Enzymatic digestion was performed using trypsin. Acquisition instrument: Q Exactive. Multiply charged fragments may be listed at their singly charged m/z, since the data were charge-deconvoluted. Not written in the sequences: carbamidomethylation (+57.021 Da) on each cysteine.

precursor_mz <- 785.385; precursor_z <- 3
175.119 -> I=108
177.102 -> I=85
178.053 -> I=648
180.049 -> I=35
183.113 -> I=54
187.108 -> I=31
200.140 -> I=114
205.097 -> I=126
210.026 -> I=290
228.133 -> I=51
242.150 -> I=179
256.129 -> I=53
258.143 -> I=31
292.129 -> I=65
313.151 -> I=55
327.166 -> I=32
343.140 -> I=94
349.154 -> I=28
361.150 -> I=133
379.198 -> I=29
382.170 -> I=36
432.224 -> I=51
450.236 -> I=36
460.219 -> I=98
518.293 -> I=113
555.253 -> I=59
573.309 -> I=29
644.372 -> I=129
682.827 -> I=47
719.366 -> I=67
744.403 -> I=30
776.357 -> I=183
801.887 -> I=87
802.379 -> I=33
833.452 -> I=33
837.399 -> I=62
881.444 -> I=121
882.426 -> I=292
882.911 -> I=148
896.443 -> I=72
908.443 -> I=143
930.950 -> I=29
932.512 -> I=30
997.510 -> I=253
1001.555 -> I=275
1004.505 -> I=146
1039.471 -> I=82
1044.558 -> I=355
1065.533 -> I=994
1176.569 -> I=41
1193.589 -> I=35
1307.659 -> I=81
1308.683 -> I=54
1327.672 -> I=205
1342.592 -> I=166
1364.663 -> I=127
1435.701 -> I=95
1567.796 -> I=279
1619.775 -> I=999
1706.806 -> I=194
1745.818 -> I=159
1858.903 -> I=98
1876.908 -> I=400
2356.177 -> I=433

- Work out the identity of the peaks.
  175.12 y1 +R; 518.29 y4 +TIE; 881.44 y7 +PHE; 1065.53 y9 +PS; 1193.59 y10 +Q; 1364.66 y12 +GN; 682.83 y12++; 1435.70 y13 +A; 1619.78 y15 +PS; 1706.81 y16 +S; 882.43 y17++ +G; 1876.91 y18 +L; 205.10 b2 +GF; 292.13 b3 +S; 432.22 y7-H2O++; 1176.57 y10-NH3; 801.89 y15-NH3++; 1745.82 y17-H2O; 1858.90 y18-H2O; 361.15 b4-H2O; 460.22 b5-H2O; 573.31 b6-H2O; 177.10 a2; 187.11 int SV; 256.13 int PSA; 258.14 int LGS; 313.15 int QPS; 555.25 int PSAGNQ

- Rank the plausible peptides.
  1. GFSSVLGSPSAGNQPSPHETIER - 99%

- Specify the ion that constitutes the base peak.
  For m/z 1619.775, the assignment is y15: the last 15 residues (PSAGNQPSPHETIER), charge 1+.

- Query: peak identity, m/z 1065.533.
  Peak at m/z 1065.533, assigned y9: the last 9 residues (PSPHETIER), charge 1+.

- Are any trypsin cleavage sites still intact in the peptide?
  No, none.